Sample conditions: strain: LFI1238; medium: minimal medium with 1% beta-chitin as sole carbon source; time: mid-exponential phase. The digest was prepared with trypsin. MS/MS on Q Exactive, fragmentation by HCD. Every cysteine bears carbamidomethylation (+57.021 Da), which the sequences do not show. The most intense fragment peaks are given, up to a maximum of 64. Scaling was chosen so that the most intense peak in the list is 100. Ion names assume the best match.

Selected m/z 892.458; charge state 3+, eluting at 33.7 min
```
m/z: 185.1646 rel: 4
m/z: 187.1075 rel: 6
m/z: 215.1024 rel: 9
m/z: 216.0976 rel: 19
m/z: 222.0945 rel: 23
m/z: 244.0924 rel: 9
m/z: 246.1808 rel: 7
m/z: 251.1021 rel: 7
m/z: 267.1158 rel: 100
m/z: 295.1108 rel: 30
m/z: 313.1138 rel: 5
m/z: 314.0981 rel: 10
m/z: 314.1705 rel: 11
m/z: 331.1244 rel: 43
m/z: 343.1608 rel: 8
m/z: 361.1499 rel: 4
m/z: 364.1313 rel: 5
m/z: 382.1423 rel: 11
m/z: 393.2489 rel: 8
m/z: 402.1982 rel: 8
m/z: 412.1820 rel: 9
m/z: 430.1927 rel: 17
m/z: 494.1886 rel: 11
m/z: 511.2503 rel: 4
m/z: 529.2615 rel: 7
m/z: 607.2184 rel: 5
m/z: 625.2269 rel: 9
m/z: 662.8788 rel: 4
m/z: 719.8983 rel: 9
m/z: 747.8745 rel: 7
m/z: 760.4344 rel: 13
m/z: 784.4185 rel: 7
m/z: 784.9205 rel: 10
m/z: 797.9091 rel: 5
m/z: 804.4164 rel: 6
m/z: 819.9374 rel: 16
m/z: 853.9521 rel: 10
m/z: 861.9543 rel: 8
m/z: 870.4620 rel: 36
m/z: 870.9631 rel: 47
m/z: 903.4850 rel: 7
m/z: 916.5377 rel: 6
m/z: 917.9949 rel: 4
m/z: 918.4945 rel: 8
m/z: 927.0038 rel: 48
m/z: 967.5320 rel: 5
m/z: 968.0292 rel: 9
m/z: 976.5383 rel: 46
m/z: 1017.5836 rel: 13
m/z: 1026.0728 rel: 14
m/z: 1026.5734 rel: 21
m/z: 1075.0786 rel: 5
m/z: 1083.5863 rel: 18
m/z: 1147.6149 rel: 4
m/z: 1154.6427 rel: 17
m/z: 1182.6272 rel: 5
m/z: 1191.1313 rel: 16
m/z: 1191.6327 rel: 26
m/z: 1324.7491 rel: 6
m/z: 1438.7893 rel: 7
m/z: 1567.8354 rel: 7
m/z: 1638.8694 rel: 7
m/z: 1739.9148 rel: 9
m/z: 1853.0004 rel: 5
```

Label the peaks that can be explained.
y2 +VK	246.1808
y3 +F	393.2489
y7	760.4344
y8 +R	916.5377
y9 +T	1017.5836
y10 +H	1154.6427
y12 +GL	1324.7491
y12++	662.8788
y13 +N	1438.7893
y13++	719.8983
y14 +E	1567.8354
y14++	784.4185
y15 +A	1638.8694
y15++	819.9374
y16 +T	1739.9148
y16++	870.4620
y17 +I	1853.0004
y17++	927.0038
y18++ +V	976.5383
y19++ +V	1026.0728
y20++ +D	1083.5863
y21++ +Q	1147.6149
y22++ +S	1191.1313
b2 +MY	295.1108
b3 +S	382.1423
b5 +QD	625.2269
y16-NH3++	861.9543
y17-H2O++	917.9949
y17-NH3++	918.4945
y18-H2O++	967.5320
y18-NH3++	968.0292
y20-NH3++	1075.0786
y22-NH3++	1182.6272
b3-H2O	364.1313
b5-H2O	607.2184
a2	267.1158
int. DV-CO	187.1075
int. DV	215.1024
int. SQ	216.0976
int. QD	244.0924
int. YS	251.1021
int. SQD-H2O	313.1138
int. DVV	314.1705
int. SQD	331.1244
int. QDV	343.1608
int. SQDV	430.1927
int. YSQD	494.1886
y14++ iso1	784.9205
y16++ iso1	870.9631
y19++ iso1	1026.5734
y22++ iso1	1191.6327

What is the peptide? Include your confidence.
MYSQDVVITAENGLHTRPAAQFVK
Probability correct: 0.99

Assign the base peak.
The signal at m/z 267.1158 corresponds to a2, namely the first 2 residues (MY), charge 1+, minus CO.

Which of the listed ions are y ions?
y2, y3, y7, y8, y9, y10, y12, y13, y14, y15, y16, y17, y18, y19, y20, y21 and y22.

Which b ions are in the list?
b2, b3 and b5.

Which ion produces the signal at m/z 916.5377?
m/z 916.5377 corresponds to y8, i.e. the last 8 residues (RPAAQFVK), charge 1+.